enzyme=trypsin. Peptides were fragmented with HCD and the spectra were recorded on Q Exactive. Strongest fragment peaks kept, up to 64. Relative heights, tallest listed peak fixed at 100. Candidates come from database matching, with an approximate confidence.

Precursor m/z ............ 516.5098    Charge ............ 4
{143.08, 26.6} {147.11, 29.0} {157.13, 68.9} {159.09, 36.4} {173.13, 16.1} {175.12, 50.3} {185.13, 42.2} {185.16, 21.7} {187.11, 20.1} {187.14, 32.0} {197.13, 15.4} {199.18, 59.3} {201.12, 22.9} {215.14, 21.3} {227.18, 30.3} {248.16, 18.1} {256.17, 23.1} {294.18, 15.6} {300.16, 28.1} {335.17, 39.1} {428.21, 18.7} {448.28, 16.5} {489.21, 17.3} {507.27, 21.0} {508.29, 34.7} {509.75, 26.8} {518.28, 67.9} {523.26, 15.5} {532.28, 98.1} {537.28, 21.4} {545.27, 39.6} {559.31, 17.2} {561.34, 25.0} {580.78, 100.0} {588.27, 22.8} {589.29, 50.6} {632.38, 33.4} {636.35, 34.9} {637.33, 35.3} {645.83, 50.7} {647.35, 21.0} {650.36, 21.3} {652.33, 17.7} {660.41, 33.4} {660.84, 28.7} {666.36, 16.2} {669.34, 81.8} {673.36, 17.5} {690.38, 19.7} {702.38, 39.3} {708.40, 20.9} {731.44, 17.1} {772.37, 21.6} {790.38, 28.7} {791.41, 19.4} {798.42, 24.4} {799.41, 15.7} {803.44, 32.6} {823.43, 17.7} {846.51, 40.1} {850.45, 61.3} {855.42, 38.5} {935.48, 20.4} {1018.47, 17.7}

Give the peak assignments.
y1+ 175.12; y5+ 532.28; y6+ 669.34; y6++ 335.17; y7+ 855.42; y8++ 509.75; y9++ 545.27; y10++ 580.78; y11++ 637.33; y15++ 823.43; b4+ 489.21; b7+ 790.38; b7-H2O+ 772.37; internal IAA 256.17; internal EAV 300.16; imm. W 159.09

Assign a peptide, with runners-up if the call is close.
C(cam)KEAVTTIAAYWHGTQAR - near certain, 99%

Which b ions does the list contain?
b4 and b7.